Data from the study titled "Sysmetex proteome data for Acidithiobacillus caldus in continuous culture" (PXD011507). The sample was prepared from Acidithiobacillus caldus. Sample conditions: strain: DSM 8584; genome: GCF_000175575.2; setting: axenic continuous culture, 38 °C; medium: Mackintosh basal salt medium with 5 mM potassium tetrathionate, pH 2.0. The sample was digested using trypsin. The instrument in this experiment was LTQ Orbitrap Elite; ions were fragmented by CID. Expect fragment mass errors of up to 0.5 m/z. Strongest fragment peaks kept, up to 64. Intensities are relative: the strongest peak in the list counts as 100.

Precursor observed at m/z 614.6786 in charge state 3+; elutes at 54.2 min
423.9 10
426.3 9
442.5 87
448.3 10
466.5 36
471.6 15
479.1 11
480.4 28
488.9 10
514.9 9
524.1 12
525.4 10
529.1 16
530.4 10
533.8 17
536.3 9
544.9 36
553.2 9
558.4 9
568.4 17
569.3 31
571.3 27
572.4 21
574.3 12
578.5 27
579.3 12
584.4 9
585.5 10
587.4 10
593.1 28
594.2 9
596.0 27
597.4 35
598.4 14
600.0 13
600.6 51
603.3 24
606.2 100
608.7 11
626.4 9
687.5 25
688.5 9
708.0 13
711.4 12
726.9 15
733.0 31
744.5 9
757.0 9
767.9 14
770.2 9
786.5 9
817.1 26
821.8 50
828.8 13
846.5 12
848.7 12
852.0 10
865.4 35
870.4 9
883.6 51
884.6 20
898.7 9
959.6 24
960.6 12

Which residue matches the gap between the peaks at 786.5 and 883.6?
Measured gap 97.1 versus residue mass 97.1: a match to proline (P).

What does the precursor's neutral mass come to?
1841.014 Da; that is (m/z − 1.00728) times 3.

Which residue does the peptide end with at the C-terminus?
Lysine (K)

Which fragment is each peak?
y5: 574.3
y6: 687.5
y7: 786.5
y8: 883.6
y8++: 442.5
y12++: 708.0
y14++: 821.8
y15++: 865.4
b5: 584.4
b7: 846.5
b8: 959.6
b8++: 480.4
b9++: 529.1
b10++: 578.5
b15++: 848.7
y6 isotope: 688.5
y8 isotope: 884.6
b8 isotope: 960.6

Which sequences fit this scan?
1) ISNIRDM[Oxidation]LPVLEQVAK (0.99)

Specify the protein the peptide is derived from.
Chaperonin GroEL (groEL, A0A1E7YW66), residues 227 to 242.

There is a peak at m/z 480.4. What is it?
The signal at m/z 480.4 is annotated b8++: the first 8 residues (ISNIRDML), charge 2+.

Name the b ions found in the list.
b5, b7, b8, b9, b10 and b15.

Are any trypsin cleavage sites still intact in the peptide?
1, C-terminal to R5.